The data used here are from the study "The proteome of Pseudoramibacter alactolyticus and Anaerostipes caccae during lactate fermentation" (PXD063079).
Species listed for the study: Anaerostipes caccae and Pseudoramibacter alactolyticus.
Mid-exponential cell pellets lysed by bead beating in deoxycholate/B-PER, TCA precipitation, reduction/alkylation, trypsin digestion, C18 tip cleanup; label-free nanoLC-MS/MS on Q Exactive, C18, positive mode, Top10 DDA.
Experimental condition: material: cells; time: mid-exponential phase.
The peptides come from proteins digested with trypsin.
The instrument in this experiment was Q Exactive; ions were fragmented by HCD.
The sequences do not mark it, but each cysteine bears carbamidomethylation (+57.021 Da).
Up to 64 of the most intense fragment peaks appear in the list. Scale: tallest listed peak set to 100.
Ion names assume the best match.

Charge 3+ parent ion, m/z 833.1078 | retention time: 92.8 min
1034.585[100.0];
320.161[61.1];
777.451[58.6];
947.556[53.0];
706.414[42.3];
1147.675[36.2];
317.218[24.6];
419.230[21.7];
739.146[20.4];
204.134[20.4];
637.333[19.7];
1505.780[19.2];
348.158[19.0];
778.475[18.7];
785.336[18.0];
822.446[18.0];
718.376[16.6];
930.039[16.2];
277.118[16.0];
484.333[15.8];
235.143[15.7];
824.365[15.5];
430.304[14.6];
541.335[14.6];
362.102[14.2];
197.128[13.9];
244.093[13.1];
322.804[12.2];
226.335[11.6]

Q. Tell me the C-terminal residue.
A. Lysine [K].

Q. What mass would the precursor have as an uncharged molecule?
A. Take the m/z, subtract 1.00728, multiply what remains by 3, and you get 2496.302 Da.

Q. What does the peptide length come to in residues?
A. It has 23 residues.

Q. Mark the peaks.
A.
204.13 → y2
317.22 → y3
430.30 → y4
706.41 → y6
777.45 → y7
947.56 → y9
1034.59 → y10
1147.68 → y11
1505.78 → y14
320.16 → b3
419.23 → b4
637.33 → b6
541.34 → y5-H2O
244.09 → internal-NE
277.12 → internal-FE
348.16 → internal-AFE

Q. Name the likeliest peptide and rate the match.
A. GVYVFAQQVDNELSGIAFELLGK [0.99]

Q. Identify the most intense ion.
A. It is y10 at m/z 1034.585: the last 10 residues (SGIAFELLGK), charge 1+.

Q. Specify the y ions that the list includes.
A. y2, y3, y4, y6, y7, y9, y10, y11 and y14.